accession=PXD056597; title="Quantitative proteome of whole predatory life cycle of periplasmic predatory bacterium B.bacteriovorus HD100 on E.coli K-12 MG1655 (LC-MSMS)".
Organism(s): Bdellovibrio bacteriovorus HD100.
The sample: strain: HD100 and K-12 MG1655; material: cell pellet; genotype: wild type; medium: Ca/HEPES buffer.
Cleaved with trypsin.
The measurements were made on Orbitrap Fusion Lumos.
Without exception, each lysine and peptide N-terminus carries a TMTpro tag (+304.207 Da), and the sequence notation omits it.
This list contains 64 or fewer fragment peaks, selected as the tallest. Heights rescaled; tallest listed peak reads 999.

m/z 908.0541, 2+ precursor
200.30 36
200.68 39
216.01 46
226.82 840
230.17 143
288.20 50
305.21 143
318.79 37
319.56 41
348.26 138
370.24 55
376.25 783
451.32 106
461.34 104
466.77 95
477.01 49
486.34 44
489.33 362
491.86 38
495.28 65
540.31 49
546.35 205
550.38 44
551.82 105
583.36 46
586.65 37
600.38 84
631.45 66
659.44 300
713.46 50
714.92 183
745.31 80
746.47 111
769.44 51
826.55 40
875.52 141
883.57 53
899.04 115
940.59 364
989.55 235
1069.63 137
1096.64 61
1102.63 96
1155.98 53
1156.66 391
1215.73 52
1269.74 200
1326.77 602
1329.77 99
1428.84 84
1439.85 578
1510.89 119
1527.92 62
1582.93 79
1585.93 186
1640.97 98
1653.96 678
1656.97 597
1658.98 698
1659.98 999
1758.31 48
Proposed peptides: {"AIGLSEGGLLNVVLR": "99%"}
Modifications: only the fixed ones
Share of listed intensity explained: 52%
Cleavages seen: 14 of 14
Protein: Large ribosomal subunit protein bL25 (rplY, Q6MJR4)
Neutral mass: 1814.094 Da
Residues whose order the peaks leave open: none
Explained peaks:
b1+ 376.25
y13+ 1326.77
y14+ 1439.85
y11+ 1156.66
y9+ 940.59
b2+ 489.33
b4+ 659.44
b8+ 989.55
b3+ 546.35
y12+ 1269.74
intact tag 305.21
b6+ 875.52
a1+ 348.26
y10+ 1069.63
b13-NH3+ 1510.89
p-H2O++ 899.04
b5+ 746.47
a2+ 461.34
b11+ 1329.77
b14+ 1640.97
b9+ 1102.63
y5+ 600.38
b12+ 1428.84
a4+ 631.45
b13+ 1527.92
y3-NH3+ 370.24
y8+ 883.57
b10+ 1215.73
y6+ 713.46
y2+ 288.20
y5-NH3+ 583.36
y4+ 486.34
y7+ 826.55